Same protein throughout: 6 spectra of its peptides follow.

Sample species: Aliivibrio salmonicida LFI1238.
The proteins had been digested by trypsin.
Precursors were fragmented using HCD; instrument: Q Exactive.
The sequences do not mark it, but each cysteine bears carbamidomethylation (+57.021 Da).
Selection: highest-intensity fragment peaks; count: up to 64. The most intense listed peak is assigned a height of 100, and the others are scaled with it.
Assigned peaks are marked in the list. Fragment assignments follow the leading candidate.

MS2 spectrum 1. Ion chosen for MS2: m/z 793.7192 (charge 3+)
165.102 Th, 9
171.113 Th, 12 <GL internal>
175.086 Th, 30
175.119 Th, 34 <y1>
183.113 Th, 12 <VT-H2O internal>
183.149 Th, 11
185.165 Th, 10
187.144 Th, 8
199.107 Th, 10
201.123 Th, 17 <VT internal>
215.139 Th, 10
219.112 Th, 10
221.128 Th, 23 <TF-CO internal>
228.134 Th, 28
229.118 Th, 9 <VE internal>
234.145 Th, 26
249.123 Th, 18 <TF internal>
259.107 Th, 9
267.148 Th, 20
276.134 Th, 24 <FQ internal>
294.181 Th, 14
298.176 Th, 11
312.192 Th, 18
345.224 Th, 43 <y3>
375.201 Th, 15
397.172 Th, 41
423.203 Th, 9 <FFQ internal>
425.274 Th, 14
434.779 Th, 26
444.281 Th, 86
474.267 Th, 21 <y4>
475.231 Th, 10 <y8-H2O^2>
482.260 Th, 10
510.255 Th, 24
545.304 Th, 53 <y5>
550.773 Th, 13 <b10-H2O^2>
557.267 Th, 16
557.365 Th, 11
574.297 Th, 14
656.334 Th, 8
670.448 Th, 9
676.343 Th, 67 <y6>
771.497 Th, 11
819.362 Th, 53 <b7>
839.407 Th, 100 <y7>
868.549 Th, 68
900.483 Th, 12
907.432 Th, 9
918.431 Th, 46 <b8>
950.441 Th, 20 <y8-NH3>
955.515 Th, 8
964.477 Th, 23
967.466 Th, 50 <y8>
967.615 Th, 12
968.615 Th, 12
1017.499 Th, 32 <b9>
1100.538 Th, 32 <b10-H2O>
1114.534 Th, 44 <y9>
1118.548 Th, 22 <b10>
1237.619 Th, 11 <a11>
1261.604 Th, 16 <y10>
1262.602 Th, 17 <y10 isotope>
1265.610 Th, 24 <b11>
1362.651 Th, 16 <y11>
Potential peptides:
1. FDGRVEDVVTFFQYMAEGLR: 0.99

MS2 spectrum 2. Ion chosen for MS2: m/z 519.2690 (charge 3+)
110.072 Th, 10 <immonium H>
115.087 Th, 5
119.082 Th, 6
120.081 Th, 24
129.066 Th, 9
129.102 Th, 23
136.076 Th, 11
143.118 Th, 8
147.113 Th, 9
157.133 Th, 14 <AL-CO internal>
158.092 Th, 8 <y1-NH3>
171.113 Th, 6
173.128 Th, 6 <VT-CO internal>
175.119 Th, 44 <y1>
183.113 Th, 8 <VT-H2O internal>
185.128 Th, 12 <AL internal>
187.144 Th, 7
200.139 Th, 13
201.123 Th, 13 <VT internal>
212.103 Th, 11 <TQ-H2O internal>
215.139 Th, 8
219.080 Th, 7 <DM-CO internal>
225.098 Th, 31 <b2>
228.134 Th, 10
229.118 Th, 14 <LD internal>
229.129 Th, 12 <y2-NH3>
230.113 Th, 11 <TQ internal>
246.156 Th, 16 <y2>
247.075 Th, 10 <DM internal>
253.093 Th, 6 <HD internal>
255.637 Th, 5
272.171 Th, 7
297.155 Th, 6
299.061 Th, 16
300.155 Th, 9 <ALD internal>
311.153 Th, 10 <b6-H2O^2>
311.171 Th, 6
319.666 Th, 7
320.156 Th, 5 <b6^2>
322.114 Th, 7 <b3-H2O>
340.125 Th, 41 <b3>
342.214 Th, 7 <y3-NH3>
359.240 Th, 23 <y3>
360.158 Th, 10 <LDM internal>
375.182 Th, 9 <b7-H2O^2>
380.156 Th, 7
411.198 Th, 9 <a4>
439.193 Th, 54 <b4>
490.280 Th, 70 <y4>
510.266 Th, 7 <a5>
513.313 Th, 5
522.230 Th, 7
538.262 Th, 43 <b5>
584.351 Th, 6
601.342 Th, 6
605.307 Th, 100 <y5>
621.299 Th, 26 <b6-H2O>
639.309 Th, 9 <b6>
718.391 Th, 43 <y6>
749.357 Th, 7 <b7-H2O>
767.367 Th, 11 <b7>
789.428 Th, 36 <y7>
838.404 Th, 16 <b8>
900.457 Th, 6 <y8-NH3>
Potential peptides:
1. SHDVVTQALDMLAR: 0.99

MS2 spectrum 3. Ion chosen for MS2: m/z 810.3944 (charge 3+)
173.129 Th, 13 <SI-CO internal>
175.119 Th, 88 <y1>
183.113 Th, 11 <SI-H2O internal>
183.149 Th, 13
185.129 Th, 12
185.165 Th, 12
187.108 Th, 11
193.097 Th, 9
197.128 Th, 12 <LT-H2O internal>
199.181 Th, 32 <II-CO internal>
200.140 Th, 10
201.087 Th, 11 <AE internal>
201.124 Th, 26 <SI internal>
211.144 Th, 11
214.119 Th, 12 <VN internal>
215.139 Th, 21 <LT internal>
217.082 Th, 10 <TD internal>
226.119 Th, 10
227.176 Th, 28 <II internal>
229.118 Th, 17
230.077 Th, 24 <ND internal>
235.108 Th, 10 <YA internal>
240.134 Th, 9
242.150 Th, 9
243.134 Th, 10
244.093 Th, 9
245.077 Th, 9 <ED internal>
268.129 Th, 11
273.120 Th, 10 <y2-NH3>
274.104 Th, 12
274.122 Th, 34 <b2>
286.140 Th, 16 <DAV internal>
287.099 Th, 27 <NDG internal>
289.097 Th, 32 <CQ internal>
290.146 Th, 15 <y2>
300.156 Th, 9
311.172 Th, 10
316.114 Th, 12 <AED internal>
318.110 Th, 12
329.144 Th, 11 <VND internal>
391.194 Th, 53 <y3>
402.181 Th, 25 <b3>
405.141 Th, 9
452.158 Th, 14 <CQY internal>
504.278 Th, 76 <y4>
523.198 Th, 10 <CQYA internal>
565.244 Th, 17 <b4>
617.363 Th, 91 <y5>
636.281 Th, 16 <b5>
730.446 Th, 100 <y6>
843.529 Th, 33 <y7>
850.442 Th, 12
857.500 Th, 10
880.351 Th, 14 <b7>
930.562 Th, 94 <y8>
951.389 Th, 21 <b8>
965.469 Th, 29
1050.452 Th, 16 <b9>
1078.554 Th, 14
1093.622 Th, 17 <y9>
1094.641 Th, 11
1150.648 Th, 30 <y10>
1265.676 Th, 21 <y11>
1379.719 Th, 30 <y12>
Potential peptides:
1. ICQYAEDAVNDGYSIILLTDR: 0.99

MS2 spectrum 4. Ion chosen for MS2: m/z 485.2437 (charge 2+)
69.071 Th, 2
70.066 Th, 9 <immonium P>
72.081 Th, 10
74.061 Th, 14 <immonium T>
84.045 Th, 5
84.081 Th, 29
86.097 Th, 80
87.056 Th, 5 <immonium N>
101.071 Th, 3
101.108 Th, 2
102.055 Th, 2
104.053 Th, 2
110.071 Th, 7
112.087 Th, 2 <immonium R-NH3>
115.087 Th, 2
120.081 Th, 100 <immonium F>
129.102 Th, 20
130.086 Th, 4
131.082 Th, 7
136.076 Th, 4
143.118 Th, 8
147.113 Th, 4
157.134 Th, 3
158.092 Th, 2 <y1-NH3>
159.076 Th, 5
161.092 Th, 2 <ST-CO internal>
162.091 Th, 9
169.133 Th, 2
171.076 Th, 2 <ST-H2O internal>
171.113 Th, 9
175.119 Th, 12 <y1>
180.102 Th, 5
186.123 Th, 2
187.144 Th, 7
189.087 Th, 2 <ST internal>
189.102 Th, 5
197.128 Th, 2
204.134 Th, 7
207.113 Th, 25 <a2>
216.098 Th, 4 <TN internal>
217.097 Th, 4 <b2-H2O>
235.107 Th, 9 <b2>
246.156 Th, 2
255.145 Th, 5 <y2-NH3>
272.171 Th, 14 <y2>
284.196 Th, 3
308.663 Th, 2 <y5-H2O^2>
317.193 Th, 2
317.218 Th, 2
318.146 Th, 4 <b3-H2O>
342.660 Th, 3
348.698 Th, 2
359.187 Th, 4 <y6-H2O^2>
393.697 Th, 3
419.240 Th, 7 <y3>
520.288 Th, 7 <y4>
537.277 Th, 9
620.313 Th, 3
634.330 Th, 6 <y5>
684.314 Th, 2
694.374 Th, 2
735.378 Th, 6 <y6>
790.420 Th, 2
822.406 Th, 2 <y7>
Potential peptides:
1. FSTNTFPR: 0.99
Likely also present: IGLM[Oxidation]GYAAR [z=2] - b2 171.113, y2 246.156, b3 284.196, y3 317.193, y5 537.277, y6 684.314

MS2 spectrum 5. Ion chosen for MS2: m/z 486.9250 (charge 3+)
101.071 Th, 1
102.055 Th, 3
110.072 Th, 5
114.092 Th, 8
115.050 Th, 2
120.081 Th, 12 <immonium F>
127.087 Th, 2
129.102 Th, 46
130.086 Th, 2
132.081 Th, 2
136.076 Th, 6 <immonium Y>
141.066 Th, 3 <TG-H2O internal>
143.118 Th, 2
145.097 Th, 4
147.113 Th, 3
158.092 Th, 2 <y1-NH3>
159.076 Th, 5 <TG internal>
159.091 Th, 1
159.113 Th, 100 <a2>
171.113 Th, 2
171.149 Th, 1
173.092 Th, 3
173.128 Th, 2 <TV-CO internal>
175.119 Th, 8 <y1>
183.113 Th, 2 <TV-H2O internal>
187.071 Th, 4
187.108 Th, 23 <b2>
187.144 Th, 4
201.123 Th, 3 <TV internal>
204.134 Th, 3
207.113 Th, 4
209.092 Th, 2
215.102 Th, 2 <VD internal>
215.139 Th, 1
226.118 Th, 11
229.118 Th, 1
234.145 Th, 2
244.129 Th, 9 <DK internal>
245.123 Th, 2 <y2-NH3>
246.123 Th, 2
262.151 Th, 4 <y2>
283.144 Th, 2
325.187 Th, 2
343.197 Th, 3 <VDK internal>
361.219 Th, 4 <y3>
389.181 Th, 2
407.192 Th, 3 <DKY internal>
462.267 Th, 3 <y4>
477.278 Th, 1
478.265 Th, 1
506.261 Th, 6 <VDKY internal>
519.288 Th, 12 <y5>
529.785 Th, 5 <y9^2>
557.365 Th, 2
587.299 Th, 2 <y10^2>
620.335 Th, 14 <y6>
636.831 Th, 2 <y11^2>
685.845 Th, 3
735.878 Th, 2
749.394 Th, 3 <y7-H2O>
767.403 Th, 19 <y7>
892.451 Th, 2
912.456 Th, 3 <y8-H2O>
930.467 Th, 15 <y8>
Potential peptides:
1. SVVDKYFTGTVSR: 0.99

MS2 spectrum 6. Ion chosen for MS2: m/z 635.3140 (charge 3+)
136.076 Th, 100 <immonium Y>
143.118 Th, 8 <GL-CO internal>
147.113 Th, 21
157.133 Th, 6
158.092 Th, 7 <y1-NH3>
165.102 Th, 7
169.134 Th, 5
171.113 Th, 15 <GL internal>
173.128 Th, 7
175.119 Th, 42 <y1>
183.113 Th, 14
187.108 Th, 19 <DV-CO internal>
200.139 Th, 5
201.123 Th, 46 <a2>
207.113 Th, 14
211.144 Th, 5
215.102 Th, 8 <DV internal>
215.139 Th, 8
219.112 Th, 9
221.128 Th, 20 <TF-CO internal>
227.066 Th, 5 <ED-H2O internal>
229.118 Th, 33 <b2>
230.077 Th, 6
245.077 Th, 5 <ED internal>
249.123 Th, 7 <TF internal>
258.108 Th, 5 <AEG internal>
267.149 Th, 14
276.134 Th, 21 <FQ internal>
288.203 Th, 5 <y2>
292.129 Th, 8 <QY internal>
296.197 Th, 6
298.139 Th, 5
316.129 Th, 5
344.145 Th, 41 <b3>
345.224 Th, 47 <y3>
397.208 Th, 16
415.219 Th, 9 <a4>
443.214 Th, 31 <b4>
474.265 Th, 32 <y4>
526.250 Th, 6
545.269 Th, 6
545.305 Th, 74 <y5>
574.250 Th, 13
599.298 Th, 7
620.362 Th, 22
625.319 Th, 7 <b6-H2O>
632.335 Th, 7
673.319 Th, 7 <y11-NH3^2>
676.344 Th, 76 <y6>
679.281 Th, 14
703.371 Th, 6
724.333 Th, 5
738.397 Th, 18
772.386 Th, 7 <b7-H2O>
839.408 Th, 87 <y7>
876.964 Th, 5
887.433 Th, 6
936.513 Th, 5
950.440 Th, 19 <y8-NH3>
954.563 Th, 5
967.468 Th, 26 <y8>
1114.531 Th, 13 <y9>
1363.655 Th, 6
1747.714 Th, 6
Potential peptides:
1. VEDVVTFFQYMAEGLR: 0.99

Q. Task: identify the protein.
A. Glutamate synthase [NADPH] large chain (gltB, B6EKZ4).